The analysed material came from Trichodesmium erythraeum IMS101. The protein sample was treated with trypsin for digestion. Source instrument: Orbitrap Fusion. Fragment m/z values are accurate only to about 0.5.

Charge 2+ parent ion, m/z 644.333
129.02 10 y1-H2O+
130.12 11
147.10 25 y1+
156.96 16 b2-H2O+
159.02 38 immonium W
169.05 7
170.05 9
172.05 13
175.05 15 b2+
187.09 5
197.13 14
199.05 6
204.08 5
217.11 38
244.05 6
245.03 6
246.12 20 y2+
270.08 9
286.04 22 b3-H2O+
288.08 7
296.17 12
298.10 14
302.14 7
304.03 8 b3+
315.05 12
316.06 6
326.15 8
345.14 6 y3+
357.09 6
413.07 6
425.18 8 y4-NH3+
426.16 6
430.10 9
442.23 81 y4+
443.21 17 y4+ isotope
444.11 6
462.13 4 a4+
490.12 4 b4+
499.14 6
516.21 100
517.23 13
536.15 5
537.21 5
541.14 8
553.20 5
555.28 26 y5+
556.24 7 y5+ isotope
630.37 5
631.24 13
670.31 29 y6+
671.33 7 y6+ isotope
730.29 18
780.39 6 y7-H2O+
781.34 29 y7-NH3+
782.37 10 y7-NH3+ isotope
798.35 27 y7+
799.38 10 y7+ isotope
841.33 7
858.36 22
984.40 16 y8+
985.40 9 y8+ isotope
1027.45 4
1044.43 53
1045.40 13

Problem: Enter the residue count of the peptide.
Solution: It contains 11 residues.

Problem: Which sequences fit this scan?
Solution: SSEWQDLPVVK - 0.99